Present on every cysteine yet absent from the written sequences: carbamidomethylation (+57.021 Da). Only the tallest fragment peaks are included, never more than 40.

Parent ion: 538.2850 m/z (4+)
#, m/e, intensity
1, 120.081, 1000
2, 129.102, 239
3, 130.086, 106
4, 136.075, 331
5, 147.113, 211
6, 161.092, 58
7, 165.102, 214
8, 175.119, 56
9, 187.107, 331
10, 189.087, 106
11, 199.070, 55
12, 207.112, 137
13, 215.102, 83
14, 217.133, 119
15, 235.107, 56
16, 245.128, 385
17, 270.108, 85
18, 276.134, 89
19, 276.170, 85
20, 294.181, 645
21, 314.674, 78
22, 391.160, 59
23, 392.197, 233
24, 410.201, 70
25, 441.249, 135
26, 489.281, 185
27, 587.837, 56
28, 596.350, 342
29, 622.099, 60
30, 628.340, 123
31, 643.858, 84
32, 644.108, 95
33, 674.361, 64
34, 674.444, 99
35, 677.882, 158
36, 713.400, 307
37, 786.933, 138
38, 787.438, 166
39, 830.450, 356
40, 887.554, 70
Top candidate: FQDVSFAYPNRPDRPVLK selected as M+1
Probability: 0.90
Mods: none; Molecular formula: C99H149N27O27; Bonds covered: 8 of 17; Protein's organism: Homo sapiens; Precursor neutral mass: 2149.111 Da (M+1 peak); Order not shown by the fragments: F1-Q2, P9-L17
Fragment annotation: 147.113 [y1+], 596.350 [y10++], 677.882 [y11++], 713.400 [y12++], 786.933 [y13++], 830.450 [y14++], 276.134 [b2+], 391.160 [b3+], 129.102 [y1-H2O+], 130.086 [y1-NH3+], 587.837 [y10-NH3++], 187.107 [internal VS], 207.112 [internal SF-CO], 215.102 [internal DV], 235.107 [internal SF], 120.081 [F immonium], 136.075 [Y immonium], 787.438 [y13++ iso1]

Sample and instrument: Origin (species): Homo sapiens. Conditions of this sample: material: cell line; strain: PEO4. Cleavage enzyme: trypsin. For these spectra the fragmentation method was HCD.